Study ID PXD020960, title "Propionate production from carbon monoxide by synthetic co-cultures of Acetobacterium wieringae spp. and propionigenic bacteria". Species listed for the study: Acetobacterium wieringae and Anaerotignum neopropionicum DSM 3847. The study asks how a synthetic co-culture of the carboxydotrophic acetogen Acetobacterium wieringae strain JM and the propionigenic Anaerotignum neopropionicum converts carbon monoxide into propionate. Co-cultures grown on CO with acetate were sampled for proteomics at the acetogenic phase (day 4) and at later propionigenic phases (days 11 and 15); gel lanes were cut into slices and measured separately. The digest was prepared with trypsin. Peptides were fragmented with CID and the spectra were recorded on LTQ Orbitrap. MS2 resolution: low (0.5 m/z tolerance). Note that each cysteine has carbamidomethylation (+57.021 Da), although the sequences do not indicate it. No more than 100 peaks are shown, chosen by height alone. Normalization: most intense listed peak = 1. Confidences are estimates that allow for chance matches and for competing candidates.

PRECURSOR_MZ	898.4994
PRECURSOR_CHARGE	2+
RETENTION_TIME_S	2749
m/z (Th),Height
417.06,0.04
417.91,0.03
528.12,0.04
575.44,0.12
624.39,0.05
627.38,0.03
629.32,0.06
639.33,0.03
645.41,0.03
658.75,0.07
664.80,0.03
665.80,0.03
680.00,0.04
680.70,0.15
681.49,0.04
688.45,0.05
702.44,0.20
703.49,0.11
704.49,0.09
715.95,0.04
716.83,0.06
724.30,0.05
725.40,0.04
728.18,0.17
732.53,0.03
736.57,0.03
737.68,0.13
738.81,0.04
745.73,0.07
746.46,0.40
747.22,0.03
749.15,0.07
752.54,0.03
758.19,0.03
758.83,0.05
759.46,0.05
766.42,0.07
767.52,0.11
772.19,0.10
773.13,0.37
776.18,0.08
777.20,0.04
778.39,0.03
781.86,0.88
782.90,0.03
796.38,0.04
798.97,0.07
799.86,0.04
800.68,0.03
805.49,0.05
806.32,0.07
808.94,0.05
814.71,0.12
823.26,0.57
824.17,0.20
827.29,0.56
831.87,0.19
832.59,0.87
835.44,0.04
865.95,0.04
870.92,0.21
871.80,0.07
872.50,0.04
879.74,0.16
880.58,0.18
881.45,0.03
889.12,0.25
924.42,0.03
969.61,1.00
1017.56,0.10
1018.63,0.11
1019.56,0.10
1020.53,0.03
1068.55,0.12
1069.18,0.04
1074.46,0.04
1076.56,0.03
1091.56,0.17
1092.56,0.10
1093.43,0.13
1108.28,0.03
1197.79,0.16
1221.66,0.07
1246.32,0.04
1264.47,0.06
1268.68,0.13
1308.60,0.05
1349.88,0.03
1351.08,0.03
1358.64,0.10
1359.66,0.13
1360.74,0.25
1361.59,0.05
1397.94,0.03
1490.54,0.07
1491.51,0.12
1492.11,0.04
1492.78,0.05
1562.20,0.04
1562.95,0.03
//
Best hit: VVEAEAEVPLALSEALR
Posterior probability: 0.99
Chemical formula: C79H134N20O27; Theoretical neutral mass: 1794.9727 Da; Share of listed intensity explained: 22%; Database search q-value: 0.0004; Protein's organism: Anaerotignum neopropionicum; Observed mass: 1794.984 Da; Residues whose order the peaks leave open: V1-E5, E14-R17
Assignments: 575.44 is y5, 688.45 is y6, 759.46 is y7, 872.50 is y8, 969.61 is y9, 1068.55 is y10, 1197.79 is y11, 1268.68 is y12, 528.12 is b5, 728.18 is b7, 827.29 is b8, 924.42 is b9, 1221.66 is b12, 1308.60 is b13